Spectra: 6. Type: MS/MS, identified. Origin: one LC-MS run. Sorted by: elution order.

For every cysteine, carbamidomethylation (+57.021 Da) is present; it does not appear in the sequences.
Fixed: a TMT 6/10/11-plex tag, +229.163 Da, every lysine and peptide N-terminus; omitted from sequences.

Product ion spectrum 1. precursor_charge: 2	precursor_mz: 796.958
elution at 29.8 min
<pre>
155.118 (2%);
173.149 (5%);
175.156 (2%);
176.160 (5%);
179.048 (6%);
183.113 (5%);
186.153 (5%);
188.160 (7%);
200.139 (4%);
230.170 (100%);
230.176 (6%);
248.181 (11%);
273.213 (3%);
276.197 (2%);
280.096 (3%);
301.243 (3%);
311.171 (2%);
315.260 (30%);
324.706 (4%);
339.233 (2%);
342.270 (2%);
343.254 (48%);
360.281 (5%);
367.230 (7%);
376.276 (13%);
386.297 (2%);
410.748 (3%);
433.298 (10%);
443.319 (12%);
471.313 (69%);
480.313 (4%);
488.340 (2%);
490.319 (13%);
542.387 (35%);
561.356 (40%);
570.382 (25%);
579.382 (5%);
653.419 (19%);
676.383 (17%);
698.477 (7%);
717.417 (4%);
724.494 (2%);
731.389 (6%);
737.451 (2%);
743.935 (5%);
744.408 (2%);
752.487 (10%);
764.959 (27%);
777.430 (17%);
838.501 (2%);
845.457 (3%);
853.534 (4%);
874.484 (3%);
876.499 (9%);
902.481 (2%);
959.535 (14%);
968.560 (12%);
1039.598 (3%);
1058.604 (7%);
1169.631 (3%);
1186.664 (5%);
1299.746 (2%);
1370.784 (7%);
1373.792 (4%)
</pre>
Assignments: whole tag at 230.170 | a1 at 315.260 | b1 at 343.254 | y1 at 376.276 | y2 at 433.298 | a2 at 443.319 | b2 at 471.313 | y3 at 490.319 | a3 at 542.387 | y4 at 561.356 | b3 at 570.382 | b4-CH4SO at 653.419 | y5 at 676.383 | b4 at 717.417 | b5-CH4SO at 752.487 | precursor-CH4SO 2+ at 764.959 | y6 at 777.430 | b6-CH4SO at 853.534 | y7 at 876.499 | y8-CH4SO at 959.535 | b7-CH4SO at 968.560 | b8-CH4SO at 1039.598 | y9-CH4SO at 1058.604 | y10-CH4SO at 1186.664
Hits:
1) LQVM[Oxidation]VTDAGGK (prob. 0.99)
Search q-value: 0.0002; Observed mass: 1591.901 Da; Order taken from the database: none

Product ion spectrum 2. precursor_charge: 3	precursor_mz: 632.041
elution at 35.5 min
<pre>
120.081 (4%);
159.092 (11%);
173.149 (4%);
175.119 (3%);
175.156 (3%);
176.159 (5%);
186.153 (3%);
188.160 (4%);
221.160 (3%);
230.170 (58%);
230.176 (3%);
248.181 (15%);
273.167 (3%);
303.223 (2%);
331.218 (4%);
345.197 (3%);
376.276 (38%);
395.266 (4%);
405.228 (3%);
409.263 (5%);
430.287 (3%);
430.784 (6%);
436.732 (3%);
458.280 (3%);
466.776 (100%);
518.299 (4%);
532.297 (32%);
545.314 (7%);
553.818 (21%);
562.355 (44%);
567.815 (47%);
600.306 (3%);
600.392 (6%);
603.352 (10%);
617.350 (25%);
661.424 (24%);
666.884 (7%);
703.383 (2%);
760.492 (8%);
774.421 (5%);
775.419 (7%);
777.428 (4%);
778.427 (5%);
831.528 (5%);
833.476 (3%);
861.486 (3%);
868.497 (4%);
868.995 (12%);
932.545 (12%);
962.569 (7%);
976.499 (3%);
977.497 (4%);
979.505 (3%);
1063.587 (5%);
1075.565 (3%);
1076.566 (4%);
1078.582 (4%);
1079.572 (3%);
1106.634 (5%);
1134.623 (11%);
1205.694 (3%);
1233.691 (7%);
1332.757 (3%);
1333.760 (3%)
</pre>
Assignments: Imm-W at 159.092 | whole tag at 230.170 | y2-NH3 2+ at 273.167 | a1 at 303.223 | b1 at 331.218 | y1 at 376.276 | b3 2+ at 409.263 | b4 2+ at 466.776 | b5 2+ at 532.297 | y2 at 562.355 | b6 2+ at 567.815 | b7 2+ at 617.350 | y3 at 661.424 | b8 2+ at 666.884 | y4 at 760.492 | y5 at 831.528 | b4 at 932.545 | y6 at 962.569 | b5 at 1063.587 | a6 at 1106.634 | b6 at 1134.623 | a7 at 1205.694 | b7 at 1233.691 | b8 at 1332.757 | b8 isotope at 1333.760
Hits:
1) TKEDMAVVWK (prob. 0.99)
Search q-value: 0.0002; Observed mass: 1893.101 Da; Order taken from the database: K2-E3

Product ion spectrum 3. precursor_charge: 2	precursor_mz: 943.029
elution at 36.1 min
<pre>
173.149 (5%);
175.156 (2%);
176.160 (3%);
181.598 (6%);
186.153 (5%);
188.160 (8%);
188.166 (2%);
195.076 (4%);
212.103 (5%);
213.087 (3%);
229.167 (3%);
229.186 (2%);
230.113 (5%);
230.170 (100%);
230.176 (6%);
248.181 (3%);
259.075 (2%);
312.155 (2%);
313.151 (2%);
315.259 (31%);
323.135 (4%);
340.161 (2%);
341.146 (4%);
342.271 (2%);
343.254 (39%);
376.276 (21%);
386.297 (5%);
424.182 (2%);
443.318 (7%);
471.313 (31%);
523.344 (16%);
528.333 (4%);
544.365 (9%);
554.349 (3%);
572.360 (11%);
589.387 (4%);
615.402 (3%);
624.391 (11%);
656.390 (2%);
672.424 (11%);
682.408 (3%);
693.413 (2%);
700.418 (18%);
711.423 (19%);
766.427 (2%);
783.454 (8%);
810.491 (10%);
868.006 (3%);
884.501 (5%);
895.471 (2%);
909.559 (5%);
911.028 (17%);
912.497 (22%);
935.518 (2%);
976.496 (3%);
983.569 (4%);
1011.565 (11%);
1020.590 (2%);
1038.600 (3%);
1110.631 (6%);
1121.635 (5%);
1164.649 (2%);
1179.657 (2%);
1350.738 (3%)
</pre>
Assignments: QT-H2O internal at 212.103 | QT internal at 230.113 | whole tag at 230.170 | a1 at 315.259 | b1 at 343.254 | y1 at 376.276 | a2 at 443.318 | b2 at 471.313 | y2 at 523.344 | a3 at 544.365 | b3-H2O at 554.349 | b3 at 572.360 | y3 at 624.391 | a4 at 672.424 | b4-H2O at 682.408 | y4-H2O at 693.413 | b4 at 700.418 | y4 at 711.423 | b5-CH4SO at 783.454 | y5 at 810.491 | y6 at 909.559 | precursor-CH4SO 2+ at 911.028 | b6-CH4SO at 912.497 | b6 at 976.496 | b7-CH4SO at 1011.565 | y7-H2O at 1020.590 | y7 at 1038.600 | b8-CH4SO at 1110.631 | y8-CH4SO at 1121.635 | y10-CH4SO at 1350.738
Hits:
1) IQTQM[Oxidation]EVVSTFK (prob. 0.99)
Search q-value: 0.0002; Observed mass: 1884.043 Da; Order taken from the database: none

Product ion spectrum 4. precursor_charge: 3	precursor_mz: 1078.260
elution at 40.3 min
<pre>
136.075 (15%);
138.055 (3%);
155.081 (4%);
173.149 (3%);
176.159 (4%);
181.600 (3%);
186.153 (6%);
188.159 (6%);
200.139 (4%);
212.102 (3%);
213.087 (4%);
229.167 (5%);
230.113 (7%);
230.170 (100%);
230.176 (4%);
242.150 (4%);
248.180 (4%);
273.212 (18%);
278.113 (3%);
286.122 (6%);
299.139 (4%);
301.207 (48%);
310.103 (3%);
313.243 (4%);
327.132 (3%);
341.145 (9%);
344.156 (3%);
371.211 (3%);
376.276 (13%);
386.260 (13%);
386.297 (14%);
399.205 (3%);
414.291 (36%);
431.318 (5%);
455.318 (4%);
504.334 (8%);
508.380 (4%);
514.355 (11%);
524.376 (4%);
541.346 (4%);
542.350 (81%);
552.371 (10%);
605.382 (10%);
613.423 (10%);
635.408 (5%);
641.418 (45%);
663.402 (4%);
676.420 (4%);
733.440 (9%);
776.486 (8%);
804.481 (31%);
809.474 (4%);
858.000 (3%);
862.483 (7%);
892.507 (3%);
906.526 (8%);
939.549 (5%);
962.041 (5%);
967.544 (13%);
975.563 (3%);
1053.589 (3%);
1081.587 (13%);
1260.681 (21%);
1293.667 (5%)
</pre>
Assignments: Imm-Y at 136.075 | PG internal at 155.081 | NP internal at 212.102 | PD internal at 213.087 | TQ internal at 230.113 | whole tag at 230.170 | IQ internal at 242.150 | a1 at 273.212 | YN internal at 278.113 | PGM internal at 286.122 | YY-CO internal at 299.139 | b1 at 301.207 | YY internal at 327.132 | PDQ internal at 341.145 | y1 at 376.276 | a2 at 386.297 | PGMI internal at 399.205 | b2 at 414.291 | PK internal at 455.318 | y2 at 504.334 | a3 at 514.355 | b3 at 542.350 | PPK internal at 552.371 | y3 at 605.382 | a4 at 613.423 | b4 at 641.418 | y4 at 676.420 | y5 at 733.440 | a5 at 776.486 | b5 at 804.481 | y11 2+ at 809.474 | y12 2+ at 858.000 | y6 at 862.483 | PDQPPK internal at 892.507 | y13 2+ at 906.526 | a6 at 939.549 | y14-NH3 2+ at 962.041 | b6 at 967.544 | y7 at 975.563 | a7 at 1053.589 | b7 at 1081.587 | y10 at 1260.681 | b9 at 1293.667
Hits:
1) AIQVYYNPDQPPKPGMIEGATQK (prob. 0.99)
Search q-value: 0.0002; Observed mass: 3231.758 Da; Order taken from the database: P8-D9, P14-M16

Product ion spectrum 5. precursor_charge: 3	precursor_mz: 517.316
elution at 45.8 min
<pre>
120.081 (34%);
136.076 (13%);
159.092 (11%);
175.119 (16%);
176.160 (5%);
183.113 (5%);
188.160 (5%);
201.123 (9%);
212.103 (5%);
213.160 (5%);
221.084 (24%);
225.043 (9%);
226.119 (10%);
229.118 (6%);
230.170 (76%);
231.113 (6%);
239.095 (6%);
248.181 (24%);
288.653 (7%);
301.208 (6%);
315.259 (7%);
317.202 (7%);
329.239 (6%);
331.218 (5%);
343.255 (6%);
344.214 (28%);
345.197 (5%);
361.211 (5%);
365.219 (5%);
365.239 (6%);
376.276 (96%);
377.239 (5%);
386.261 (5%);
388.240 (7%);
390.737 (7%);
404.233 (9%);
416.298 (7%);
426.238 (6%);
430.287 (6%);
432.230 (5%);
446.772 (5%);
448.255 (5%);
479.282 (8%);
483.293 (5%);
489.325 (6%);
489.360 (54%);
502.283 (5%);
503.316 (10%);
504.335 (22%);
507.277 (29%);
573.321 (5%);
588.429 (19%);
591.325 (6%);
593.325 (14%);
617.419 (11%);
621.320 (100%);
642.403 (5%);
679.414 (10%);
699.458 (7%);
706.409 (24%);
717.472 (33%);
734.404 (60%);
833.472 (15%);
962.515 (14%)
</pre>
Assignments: Imm-Y at 136.076 | VE-CO internal at 201.123 | LV internal at 213.160 | VE internal at 229.118 | whole tag at 230.170 | b1 at 344.214 | y1 at 376.276 | a2 at 479.282 | y2 at 489.360 | b2 at 507.277 | y3 at 588.429 | a3 at 593.325 | b3 at 621.320 | y4-H2O at 699.458 | a4 at 706.409 | y4 at 717.472 | b4 at 734.404 | b5 at 833.472 | b6 at 962.515
Hits:
1) NYNLVEVLK (prob. 0.99)
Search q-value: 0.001; Observed mass: 1548.926 Da; Order taken from the database: none

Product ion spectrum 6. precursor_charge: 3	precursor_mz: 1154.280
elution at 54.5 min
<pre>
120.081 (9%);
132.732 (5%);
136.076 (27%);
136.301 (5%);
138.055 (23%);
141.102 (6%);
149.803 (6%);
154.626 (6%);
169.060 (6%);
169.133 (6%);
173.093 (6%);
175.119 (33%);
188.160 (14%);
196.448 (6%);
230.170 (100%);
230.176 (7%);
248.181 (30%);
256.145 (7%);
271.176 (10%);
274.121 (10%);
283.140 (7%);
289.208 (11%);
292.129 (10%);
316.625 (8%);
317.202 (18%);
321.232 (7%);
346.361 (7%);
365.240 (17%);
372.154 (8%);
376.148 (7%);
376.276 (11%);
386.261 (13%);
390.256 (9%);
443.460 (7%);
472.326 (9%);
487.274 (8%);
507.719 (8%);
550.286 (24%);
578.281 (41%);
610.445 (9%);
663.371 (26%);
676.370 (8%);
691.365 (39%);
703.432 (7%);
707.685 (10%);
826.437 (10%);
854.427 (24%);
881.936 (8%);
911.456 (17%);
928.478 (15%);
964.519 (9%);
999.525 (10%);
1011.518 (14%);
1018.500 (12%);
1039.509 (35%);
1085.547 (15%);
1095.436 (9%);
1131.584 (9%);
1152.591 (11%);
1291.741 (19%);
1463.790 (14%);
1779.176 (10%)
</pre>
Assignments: Imm-F at 120.081 | Imm-Y at 136.076 | y1 at 175.119 | whole tag at 230.170 | y2-NH3 at 271.176 | CL internal at 274.121 | a1 at 289.208 | YQ internal at 292.129 | b1 at 317.202 | a2 at 390.256 | y4 at 472.326 | a3 at 550.286 | b3 at 578.281 | a4 at 663.371 | b4 at 691.365 | a5 at 826.437 | b5 at 854.427 | b6 at 911.456 | y8 at 964.519 | b13 2+ at 999.525 | a7 at 1011.518 | b7 at 1039.509 | b15 2+ at 1085.547 | b8 at 1152.591 | y11 at 1291.741 | y13 at 1463.790
Hits:
1) STCLYGQLPKFEDGDLTLYQSNAILR (prob. 0.90)
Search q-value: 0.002; Observed mass: 3459.818 Da; Order taken from the database: T2-C3, P9-D13, G14-D15, L16-L18, Y19-N22, A23-L25

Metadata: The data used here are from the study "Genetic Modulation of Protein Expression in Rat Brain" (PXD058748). Organism: Rattus norvegicus. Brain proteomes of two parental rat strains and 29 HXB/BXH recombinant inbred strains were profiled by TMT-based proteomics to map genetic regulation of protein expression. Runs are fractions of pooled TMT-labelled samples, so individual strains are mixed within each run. The proteins had been digested by trypsin. Note that the data were acquired on Orbitrap Fusion with HCD fragmentation.